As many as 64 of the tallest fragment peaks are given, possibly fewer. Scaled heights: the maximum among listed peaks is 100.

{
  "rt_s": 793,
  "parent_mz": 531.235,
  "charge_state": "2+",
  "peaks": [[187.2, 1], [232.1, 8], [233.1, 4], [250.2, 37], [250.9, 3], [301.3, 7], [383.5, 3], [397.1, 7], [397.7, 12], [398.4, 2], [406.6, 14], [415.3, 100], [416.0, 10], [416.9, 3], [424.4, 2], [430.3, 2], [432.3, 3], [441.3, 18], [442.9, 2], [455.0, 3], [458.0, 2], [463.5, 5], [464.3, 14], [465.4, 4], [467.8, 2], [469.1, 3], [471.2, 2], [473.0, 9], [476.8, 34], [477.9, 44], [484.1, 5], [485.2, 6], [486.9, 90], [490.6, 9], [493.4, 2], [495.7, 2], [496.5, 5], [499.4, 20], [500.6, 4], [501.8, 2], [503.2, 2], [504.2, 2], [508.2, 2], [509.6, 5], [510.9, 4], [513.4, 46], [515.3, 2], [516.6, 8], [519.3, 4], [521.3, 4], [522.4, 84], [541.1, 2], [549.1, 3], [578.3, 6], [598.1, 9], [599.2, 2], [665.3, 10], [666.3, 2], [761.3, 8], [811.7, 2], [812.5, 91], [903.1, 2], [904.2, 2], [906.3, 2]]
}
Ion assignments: 250.2 = y2; 397.1 = y3; 484.1 = y4; 598.1 = y6; 761.3 = y7; 301.3 = b1; 464.3 = b2; 521.3 = b3; 578.3 = b4; 665.3 = b5; 812.5 = b6; 232.1 = y2-H2O; 493.4 = a3; 522.4 = p-H2O^2; 465.4 = b2 13C; 599.2 = y6 13C; 666.3 = b5 13C
ID: (tmt)-AYGGSM(ox)C(cam)A (confidence 0.99)
Mods: a TMT 6/10/11-plex tag on the N-terminus, oxidation on M6 and carbamidomethylation on C7; Chemical formula: C40[13C]4H69N10[15N]O15S2; Share of listed intensity explained: 37%; Bond coverage: 6 of 7; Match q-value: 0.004; Termini: one end was not made by the enzyme; Order taken from the database: C7-A8

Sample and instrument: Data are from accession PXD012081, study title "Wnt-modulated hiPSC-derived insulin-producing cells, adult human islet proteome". Organism(s): Homo sapiens. Sample conditions: run type: fraction series; material: hiPSC-derived pancreatic endocrine cells and adult pancreatic islets (mixed in TMT pool); extract: basic pH reversed-phase peptide fraction. Protease for the digest: trypsin. Spectra were acquired by CID fragmentation; the instrument was Orbitrap Fusion. Fragment m/z values are accurate only to about 0.5.